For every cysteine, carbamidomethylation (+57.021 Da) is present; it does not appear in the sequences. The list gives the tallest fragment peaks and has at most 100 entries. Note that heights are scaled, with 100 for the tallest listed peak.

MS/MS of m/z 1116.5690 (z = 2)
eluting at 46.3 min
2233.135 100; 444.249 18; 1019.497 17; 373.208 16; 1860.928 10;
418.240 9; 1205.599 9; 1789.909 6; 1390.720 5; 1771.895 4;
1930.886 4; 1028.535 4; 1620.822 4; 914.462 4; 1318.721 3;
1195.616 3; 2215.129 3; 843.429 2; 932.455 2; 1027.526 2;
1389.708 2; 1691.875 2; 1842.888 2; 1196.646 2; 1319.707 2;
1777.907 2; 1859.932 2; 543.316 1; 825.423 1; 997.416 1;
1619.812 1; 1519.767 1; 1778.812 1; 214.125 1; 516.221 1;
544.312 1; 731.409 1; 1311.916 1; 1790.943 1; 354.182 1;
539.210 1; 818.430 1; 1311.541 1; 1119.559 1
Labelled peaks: y3 +PEK (373.21), y4 +A (444.25), y5 +V (543.32), y8 +SST (818.43), y9 +N (932.46), y10 +S (1019.50), y12 +SV (1205.60), y14 +AL (1389.71), y16 +TE (1619.81), y18 +SA (1777.91), b9 (843.43), b10 +A (914.46), b11 +L (1027.53), b20 (1859.93), b9-H2O (825.42), b13-H2O (1195.62), b19-NH3 (1771.90), b20-NH3 (1842.89)
Proposed peptide: AAALQSATEALSVSNSSTVAPEK - confident, 99%
Modifications: none
Chemical formula: C93H158N26O37
Monoisotopic mass: 2231.1281 Da
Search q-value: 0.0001
Measured neutral mass: 2231.123 Da
Order not shown by the fragments: A1-Q5, S6-A7, T8-E9, S12-V13, S16-T18, P21-K23

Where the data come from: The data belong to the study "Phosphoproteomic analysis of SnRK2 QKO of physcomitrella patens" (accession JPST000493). Experimental condition: organism: Physcomitrella patens. Protease: trypsin. Tandem mass spectra were obtained on TripleTOF 5600.